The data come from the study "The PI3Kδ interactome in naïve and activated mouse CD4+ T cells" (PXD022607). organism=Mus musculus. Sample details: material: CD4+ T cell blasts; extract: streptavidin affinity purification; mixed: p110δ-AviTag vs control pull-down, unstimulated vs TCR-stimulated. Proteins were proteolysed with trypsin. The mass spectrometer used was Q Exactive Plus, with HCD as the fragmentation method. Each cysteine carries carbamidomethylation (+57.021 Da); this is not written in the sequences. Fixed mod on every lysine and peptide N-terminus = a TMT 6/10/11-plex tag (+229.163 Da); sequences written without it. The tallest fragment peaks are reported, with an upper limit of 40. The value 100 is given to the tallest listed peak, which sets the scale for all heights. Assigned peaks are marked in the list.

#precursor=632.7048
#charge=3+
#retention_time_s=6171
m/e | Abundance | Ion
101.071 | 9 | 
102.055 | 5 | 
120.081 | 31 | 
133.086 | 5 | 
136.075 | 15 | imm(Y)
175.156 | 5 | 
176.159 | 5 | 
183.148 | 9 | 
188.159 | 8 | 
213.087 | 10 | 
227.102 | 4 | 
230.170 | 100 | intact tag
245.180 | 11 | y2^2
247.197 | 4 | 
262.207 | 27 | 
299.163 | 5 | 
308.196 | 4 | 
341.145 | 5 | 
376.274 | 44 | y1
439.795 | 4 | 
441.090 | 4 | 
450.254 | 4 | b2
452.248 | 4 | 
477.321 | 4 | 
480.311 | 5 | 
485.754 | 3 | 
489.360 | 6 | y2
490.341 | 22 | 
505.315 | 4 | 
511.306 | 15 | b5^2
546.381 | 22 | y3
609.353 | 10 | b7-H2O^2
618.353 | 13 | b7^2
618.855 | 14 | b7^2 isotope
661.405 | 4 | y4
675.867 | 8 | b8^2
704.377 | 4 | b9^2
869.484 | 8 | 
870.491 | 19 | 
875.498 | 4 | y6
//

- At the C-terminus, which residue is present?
  Lysine, written K.

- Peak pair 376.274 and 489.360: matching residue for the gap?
  That is a gap of 113.086, so it matches leucine or isoleucine (L/I) (residue mass 113.084).

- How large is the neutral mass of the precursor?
  1895.093 Da, i.e. (m/z − 1.00728) × 3.

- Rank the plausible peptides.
  GYVKDVDDGLK (99%)

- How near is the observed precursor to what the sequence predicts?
  The calculated m/z equals 632.7064; accordingly, the error equals -2.5 ppm.

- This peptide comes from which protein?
  Acetyl-CoA carboxylase 1 (Acaca, Q5SWU9), residues 288 to 298.

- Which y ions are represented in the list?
  y1, y2, y3, y4 and y6.